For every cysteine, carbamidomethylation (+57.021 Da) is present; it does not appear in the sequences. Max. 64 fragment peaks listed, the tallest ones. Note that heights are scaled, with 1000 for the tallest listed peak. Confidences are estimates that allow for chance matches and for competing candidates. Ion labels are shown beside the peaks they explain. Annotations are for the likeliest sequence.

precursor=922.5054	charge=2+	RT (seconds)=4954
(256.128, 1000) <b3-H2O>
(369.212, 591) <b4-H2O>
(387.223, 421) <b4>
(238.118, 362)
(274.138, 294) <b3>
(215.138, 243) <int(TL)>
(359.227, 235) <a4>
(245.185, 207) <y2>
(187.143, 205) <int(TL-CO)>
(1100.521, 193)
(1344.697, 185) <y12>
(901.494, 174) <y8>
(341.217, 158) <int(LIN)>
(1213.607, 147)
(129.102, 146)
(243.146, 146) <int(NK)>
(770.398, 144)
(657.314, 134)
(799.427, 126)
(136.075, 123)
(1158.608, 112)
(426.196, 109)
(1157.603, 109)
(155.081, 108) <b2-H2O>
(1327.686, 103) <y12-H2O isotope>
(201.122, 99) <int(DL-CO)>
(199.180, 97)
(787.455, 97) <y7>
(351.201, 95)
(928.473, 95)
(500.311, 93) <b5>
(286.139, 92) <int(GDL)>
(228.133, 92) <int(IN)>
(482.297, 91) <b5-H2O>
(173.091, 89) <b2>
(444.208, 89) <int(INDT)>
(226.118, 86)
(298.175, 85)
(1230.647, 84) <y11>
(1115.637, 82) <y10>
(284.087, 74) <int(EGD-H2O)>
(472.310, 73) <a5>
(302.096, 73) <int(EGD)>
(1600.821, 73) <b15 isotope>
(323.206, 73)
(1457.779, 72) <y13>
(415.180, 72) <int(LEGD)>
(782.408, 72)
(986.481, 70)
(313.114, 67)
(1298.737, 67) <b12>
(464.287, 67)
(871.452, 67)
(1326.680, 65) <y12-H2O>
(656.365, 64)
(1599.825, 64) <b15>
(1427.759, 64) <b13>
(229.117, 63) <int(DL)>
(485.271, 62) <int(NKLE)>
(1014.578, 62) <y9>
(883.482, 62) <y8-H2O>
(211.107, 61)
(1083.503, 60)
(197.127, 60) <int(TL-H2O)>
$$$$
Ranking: {"ATTLINDTINKLEGDLL": "99%"}
Calculated monoisotopic mass: 1842.9939 Da; Bonds covered: 12 of 16; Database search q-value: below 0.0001; Source protein: ATP synthase subunit b, chloroplastic (atpF, A0T0E9); Taxon: Phaeodactylum tricornutum; Observed mass: 1842.996 Da

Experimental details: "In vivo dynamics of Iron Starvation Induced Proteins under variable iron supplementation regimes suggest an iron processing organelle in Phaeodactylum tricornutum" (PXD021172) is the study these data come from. Sampled organism(s): Phaeodactylum tricornutum. Experimental condition: material: cells. Protease used: trypsin. Analysis was carried out on Q Exactive Plus.